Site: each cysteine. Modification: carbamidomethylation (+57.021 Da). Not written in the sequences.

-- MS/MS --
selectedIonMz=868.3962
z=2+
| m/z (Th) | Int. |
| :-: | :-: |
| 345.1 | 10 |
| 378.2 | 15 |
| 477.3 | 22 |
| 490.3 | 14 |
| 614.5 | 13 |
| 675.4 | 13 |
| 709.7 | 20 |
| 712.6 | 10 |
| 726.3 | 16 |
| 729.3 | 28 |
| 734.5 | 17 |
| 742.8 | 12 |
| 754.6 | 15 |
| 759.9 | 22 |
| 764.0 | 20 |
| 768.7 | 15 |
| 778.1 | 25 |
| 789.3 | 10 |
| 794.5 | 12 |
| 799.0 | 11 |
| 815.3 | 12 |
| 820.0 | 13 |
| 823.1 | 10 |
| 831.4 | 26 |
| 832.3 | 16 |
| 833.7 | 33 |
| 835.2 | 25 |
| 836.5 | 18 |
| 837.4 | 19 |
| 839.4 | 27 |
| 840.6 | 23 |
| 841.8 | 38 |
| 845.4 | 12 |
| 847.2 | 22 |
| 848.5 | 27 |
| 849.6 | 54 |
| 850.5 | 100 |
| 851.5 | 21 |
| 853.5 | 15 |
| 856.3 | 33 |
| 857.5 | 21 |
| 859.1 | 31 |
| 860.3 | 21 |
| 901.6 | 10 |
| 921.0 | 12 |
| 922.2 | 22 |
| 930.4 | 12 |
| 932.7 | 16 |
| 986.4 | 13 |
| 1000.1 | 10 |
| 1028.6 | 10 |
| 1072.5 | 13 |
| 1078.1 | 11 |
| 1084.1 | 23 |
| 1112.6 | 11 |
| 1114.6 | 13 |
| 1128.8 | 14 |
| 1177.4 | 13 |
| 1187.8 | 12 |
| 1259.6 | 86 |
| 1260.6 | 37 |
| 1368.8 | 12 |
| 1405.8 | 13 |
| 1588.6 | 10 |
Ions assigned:
378.2,b3
477.3,b4
859.1,parent-H2O++
901.6,y7
1259.6,y10
1260.6,y10 13C
1368.8,b11
Plausible peptides:
1) DYVVPNFYELQDAY, 0.90
PTMs: none
Chemical formula: C82H110N16O26
Monoisotopic mass: 1734.7777 Da
Precursor mass error: +0.1 ppm
Explained intensity: 16%
Cleavages seen: 4 of 13
Precursor neutral mass: 1734.778 Da
Order not fixed by the main ion series: D1-V3, P5-F7, Y8-Q11, D12-Y14

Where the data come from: The sample comes from Ceratopteris richardii. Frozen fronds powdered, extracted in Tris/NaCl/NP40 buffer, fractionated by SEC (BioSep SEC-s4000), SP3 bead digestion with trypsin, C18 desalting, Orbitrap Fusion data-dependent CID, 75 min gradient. Sample details: run type: fraction series; material: frond extract; extract: native extract, size exclusion chromatography. Protein cleavage by trypsin. The data come from Orbitrap Fusion. The fragment scans are low resolution (about ±0.5 m/z).